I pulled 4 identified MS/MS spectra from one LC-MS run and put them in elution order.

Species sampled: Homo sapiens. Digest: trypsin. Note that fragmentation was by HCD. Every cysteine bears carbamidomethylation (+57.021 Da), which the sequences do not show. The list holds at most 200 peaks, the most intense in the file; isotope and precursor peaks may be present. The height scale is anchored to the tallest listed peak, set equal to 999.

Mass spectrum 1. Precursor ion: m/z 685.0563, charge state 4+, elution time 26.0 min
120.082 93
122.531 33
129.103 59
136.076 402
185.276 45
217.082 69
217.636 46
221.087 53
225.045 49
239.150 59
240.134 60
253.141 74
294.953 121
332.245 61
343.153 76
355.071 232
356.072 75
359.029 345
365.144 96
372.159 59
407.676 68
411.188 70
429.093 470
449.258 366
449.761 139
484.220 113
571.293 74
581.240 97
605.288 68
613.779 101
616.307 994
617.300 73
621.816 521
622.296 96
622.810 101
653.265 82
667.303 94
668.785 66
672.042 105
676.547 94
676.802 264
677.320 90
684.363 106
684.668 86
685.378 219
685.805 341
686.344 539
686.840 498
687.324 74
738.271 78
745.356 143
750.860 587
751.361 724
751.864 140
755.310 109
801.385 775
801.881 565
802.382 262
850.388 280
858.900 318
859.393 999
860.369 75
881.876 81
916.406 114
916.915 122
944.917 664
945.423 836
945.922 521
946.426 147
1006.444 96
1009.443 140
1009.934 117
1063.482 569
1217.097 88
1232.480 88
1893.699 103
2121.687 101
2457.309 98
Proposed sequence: QKFNDSEGDDTEETEDYRQFRK (prob. 90%)
Peak identities:
- imm. F, 120.082
- y(1)-H2O, 129.103
- imm. Y, 136.076
- b(2)-H2O, 239.150
- b(2)-NH3, 240.134
- y(6)++, 449.258
- y(6)++ iso1, 449.761
- y(8)++, 571.293
- y(9)++, 621.816
- y(11)++, 750.860
- y(11)++ iso1, 751.361
- y(11)++ iso2, 751.864
- y(12)++, 801.385
- y(12)++ iso1, 801.881
- y(12)++ iso2, 802.382
- y(13)-NH3++, 850.388
- y(13)++, 858.900
- y(14)++, 916.406
- y(14)++ iso1, 916.915
- y(15)++, 944.917
- y(15)++ iso1, 945.423
- y(15)++ iso2, 945.922
- y(15)++ iso3, 946.426
- y(16)++, 1009.443

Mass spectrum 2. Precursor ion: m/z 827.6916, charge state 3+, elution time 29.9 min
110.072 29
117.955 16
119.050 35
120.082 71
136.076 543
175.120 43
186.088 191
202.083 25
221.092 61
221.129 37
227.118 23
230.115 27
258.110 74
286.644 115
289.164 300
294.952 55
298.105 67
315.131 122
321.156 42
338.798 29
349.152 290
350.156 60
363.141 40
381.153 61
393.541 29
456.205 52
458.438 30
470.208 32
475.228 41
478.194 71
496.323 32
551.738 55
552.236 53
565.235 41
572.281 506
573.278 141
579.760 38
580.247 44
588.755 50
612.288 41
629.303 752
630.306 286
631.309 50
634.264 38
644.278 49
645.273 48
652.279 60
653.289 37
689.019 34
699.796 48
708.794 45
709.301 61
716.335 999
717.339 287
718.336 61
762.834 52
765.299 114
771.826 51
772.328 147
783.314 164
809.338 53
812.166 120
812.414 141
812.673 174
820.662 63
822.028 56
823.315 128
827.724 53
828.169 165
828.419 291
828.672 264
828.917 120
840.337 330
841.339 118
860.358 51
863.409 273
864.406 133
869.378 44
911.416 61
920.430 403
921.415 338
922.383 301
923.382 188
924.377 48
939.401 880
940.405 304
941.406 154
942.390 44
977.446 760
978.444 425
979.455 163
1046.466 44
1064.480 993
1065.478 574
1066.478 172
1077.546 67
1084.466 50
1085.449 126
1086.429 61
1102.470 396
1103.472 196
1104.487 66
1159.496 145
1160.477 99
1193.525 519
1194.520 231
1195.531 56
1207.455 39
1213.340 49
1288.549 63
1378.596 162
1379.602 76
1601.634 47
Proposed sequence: QDHPSSMGVYGQESGGFSGPGENR with an M+1 precursor (prob. 90%)
Peak identities:
- imm. H, 110.072
- imm. F, 120.082
- imm. Y, 136.076
- y(1), 175.120
- int. GQ, 186.088
- int. SGG, 202.083
- int. YG, 221.092
- int. QE-CO, 230.115
- int. QE, 258.110
- y(5)++, 286.644
- y(2), 289.164
- int. GQE, 315.131
- int. YGQ, 349.152
- int. YGQ iso1, 350.156
- b(3)-H2O, 363.141
- b(3), 381.153
- b(9)++, 470.208
- y(4), 475.228
- int. YGQE, 478.194
- b(10)++, 551.738
- b(10)++ iso1, 552.236
- b(5), 565.235
- y(5), 572.281
- b(11)++, 580.247
- y(12)-NH3++, 588.755
- y(6), 629.303
- y(6) iso1, 630.306
- y(6) iso2, 631.309
- b(6)-H2O, 634.264
- b(12)++, 644.278
- b(6), 652.279
- b(6) iso1, 653.289
- b(13)-H2O++, 699.796
- b(13)++, 708.794
- b(13)++ iso1, 709.301
- y(7), 716.335
- y(7) iso1, 717.339
- y(7) iso2, 718.336
- y(15)-NH3++, 762.834
- b(7)-H2O, 765.299
- b(15)-H2O++, 771.826
- b(15)-H2O++ iso1, 772.328
- b(7), 783.314
- b(16)++, 809.338
- b(8)-NH3, 823.315
- b(8), 840.337
- b(8) iso1, 841.339
- y(8), 863.409
- y(8) iso1, 864.406
- y(9), 920.430
- b(9)-NH3, 922.383
- b(9)-NH3 iso1, 923.382
- b(9), 939.401
- b(9) iso1, 940.405
- b(9) iso2, 941.406
- y(10), 977.446
- y(10) iso1, 978.444
- y(10) iso2, 979.455
- y(11)-H2O, 1046.466
- y(11), 1064.480
- y(11) iso1, 1065.478
- y(11) iso2, 1066.478
- b(10)-H2O, 1084.466
- b(10)-NH3, 1085.449
- b(10), 1102.470
- b(10) iso1, 1103.472
- b(11), 1159.496
- y(12), 1193.525
- y(12) iso1, 1194.520
- y(12) iso2, 1195.531
- y(14), 1378.596
- y(14) iso1, 1379.602

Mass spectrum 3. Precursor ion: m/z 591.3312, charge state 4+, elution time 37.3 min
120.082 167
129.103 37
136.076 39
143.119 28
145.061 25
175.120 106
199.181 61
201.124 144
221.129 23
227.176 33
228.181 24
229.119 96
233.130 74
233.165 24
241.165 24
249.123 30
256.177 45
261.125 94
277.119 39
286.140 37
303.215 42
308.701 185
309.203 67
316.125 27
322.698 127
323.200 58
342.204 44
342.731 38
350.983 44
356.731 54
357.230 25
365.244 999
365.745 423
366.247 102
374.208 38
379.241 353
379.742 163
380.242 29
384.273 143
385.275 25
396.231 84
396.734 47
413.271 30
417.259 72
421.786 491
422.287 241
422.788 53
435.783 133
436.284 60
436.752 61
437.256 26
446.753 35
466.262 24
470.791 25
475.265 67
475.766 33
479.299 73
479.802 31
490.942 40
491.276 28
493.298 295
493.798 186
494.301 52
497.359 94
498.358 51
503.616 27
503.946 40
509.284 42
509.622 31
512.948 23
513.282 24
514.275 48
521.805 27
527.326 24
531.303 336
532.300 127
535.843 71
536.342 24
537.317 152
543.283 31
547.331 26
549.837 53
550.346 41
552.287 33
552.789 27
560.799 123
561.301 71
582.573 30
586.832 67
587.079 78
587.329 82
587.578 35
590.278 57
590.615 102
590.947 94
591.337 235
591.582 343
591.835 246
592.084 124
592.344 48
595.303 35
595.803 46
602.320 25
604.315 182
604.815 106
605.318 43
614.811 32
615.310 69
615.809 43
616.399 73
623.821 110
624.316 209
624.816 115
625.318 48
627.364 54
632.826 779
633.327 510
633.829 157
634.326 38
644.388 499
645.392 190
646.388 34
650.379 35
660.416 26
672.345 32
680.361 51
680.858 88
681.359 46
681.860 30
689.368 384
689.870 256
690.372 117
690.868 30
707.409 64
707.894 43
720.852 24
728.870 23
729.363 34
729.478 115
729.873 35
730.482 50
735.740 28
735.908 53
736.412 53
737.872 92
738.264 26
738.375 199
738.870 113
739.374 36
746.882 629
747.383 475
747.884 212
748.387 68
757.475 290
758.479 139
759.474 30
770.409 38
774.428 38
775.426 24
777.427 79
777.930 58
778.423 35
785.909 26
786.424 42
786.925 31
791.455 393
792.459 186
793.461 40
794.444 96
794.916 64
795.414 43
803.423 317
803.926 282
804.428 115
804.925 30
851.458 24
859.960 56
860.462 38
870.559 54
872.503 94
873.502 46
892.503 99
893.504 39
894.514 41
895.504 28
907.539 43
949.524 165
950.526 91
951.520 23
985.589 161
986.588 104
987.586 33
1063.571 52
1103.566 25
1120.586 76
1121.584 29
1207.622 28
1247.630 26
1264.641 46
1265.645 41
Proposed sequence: RVKPYIIDLGSGNGTFLNNKR (prob. 99%)
Peak identities:
- imm. F, 120.082
- imm. Y, 136.076
- int. GS, 145.061
- y(1), 175.120
- int. II-CO, 199.181
- int. ID-CO, 201.124
- int. TF-CO, 221.129
- int. II, 227.176
- int. ID, 229.119
- int. PY-CO, 233.130
- b(4)++, 241.165
- int. TF, 249.123
- b(2), 256.177
- int. PY, 261.125
- int. DLG, 286.140
- y(2), 303.215
- int. GSGN, 316.125
- b(5)++, 322.698
- b(5)++ iso1, 323.200
- int. IID, 342.204
- int. PYI, 374.208
- b(6)++, 379.241
- b(6)++ iso1, 379.742
- b(6)++ iso2, 380.242
- b(3), 384.273
- b(3) iso1, 385.275
- y(6)++, 396.231
- y(6)++ iso1, 396.734
- y(3), 417.259
- b(7)++, 435.783
- b(7)++ iso1, 436.284
- y(7)++, 446.753
- y(8)-H2O++, 466.262
- y(8)++, 475.265
- y(8)++ iso1, 475.766
- b(14)+++, 490.942
- b(14)+++ iso1, 491.276
- b(8)++, 493.298
- b(8)++ iso1, 493.798
- b(8)++ iso2, 494.301
- y(4)-NH3, 514.275
- y(4), 531.303
- b(9)++, 549.837
- y(10)-NH3++, 552.287
- y(10)-NH3++ iso1, 552.789
- y(10)++, 560.799
- y(10)++ iso1, 561.301
- parent-H2O++++, 586.832
- parent-NH3++++, 587.079
- parent-NH3++++ iso1, 587.329
- parent-NH3++++ iso2, 587.578
- y(11)-H2O++, 595.303
- y(11)-NH3++, 595.803
- int. PYIID, 602.320
- y(11)++, 604.315
- y(11)++ iso1, 604.815
- y(11)++ iso2, 605.318
- a(5), 616.399
- y(12)-H2O++, 623.821
- y(12)-NH3++, 624.316
- y(12)-NH3++ iso1, 624.816
- y(12)-NH3++ iso2, 625.318
- b(5)-NH3, 627.364
- y(12)++, 632.826
- y(12)++ iso1, 633.327
- y(12)++ iso2, 633.829
- y(12)++ iso3, 634.326
- b(5), 644.388
- b(5) iso1, 645.392
- b(12)++, 650.379
- y(13)-H2O++, 680.361
- y(13)-NH3++, 680.858
- y(13)-NH3++ iso1, 681.359
- y(13)-NH3++ iso2, 681.860
- y(13)++, 689.368
- y(13)++ iso1, 689.870
- y(13)++ iso2, 690.372
- y(13)++ iso3, 690.868
- a(6), 729.478
- a(6) iso1, 730.482
- b(14)++, 735.908
- b(14)++ iso1, 736.412
- y(14)-H2O++, 737.872
- y(14)-NH3++, 738.375
- y(14)-NH3++ iso1, 738.870
- y(14)-NH3++ iso2, 739.374
- y(14)++, 746.882
- y(14)++ iso1, 747.383
- y(14)++ iso2, 747.884
- y(14)++ iso3, 748.387
- b(6), 757.475
- b(6) iso1, 758.479
- y(6)-NH3, 774.428
- y(6)-NH3 iso1, 775.426
- b(15)-H2O++, 777.427
- b(15)-H2O++ iso1, 777.930
- y(6), 791.455
- y(6) iso1, 792.459
- y(6) iso2, 793.461
- y(15)-NH3++, 794.916
- y(15)-NH3++ iso1, 795.414
- y(15)++, 803.423
- y(15)++ iso1, 803.926
- y(15)++ iso2, 804.428
- y(15)++ iso3, 804.925
- b(16)-NH3++, 851.458
- b(16)++, 859.960
- b(16)++ iso1, 860.462
- b(7), 870.559
- y(7), 892.503
- y(7) iso1, 893.504
- y(7) iso2, 894.514
- y(8), 949.524
- y(8) iso1, 950.526
- b(8), 985.589
- b(8) iso1, 986.588
- b(8) iso2, 987.586
- y(9), 1063.571
- y(10)-NH3, 1103.566
- y(10), 1120.586
- y(10) iso1, 1121.584
- y(11), 1207.622
- y(12), 1264.641
- y(12) iso1, 1265.645

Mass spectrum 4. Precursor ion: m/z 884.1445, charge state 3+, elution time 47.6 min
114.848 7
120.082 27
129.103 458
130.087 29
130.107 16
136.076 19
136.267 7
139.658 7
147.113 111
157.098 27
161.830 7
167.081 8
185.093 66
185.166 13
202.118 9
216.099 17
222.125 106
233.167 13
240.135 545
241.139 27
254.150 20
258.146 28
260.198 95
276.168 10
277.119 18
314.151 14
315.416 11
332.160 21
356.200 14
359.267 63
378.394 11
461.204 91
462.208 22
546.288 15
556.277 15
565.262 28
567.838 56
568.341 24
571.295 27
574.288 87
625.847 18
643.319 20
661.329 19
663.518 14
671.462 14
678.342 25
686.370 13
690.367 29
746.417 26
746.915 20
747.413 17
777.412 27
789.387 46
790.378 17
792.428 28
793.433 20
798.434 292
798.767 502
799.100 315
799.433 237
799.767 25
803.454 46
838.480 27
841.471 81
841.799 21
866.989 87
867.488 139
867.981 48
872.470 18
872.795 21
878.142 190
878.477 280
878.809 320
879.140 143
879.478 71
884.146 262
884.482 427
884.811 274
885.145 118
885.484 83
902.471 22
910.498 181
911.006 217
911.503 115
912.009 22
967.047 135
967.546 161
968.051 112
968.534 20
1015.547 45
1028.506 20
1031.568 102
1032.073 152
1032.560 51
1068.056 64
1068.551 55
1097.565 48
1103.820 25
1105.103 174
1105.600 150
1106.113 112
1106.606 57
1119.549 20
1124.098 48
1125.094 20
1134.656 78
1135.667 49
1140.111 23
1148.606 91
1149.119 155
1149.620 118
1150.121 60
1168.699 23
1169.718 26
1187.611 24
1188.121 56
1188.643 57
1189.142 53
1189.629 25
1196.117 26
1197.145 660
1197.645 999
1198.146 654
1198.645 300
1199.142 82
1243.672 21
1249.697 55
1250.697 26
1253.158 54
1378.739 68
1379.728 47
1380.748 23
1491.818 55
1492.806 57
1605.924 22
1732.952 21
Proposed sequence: EKPSFELSGALLEDTNTFRGVVIK (prob. 99%)
Peak identities:
- imm. F, 120.082
- y(1)-H2O, 129.103
- y(1)-NH3, 130.087
- y(1)-H2O iso1, 130.107
- y(1), 147.113
- int. GV, 157.098
- int. PS-H2O, 167.081
- int. PS, 185.093
- int. TN, 216.099
- b(2)-H2O, 240.135
- b(2)-H2O iso1, 241.139
- b(2), 258.146
- y(2), 260.198
- int. FE, 277.119
- int. PSF-H2O, 314.151
- int. PSF, 332.160
- y(3), 359.267
- int. PSFE, 461.204
- int. PSFE iso1, 462.208
- y(10)++, 567.838
- y(10)++ iso1, 568.341
- b(5)-H2O, 571.295
- int. PSFEL, 574.288
- y(6), 671.462
- y(13)++, 746.417
- y(13)++ iso1, 746.915
- y(13)++ iso2, 747.413
- y(22)+++, 798.434
- y(22)+++ iso1, 798.767
- y(22)+++ iso2, 799.100
- y(22)+++ iso3, 799.433
- y(15)++, 838.480
- y(16)++, 866.989
- y(16)++ iso1, 867.488
- parent-H2O+++, 878.142
- parent-H2O+++ iso1, 878.477
- parent-H2O+++ iso2, 878.809
- parent-H2O+++ iso3, 879.140
- parent+++, 884.146
- parent+++ iso1, 884.482
- parent+++ iso2, 884.811
- parent+++ iso3, 885.145
- y(17)++, 910.498
- y(17)++ iso1, 911.006
- y(17)++ iso2, 911.503
- y(17)++ iso3, 912.009
- y(18)++, 967.047
- y(18)++ iso1, 967.546
- y(18)++ iso2, 968.051
- b(10)-H2O, 1028.506
- y(19)++, 1031.568
- y(19)++ iso1, 1032.073
- y(20)++, 1105.103
- y(20)++ iso1, 1105.600
- y(21)-NH3++, 1140.111
- y(21)++, 1148.606
- b(22)-NH3++, 1187.611
- b(22)-NH3++ iso1, 1188.121
- y(22)-NH3++, 1188.643
- y(22)-NH3++ iso1, 1189.142
- b(22)++, 1196.117
- y(22)++, 1197.145
- y(22)++ iso1, 1197.645
- y(22)++ iso2, 1198.146
- y(22)++ iso3, 1198.645
- y(11), 1249.697
- y(11) iso1, 1250.697
- y(12), 1378.739
- y(13), 1491.818
- y(16), 1732.952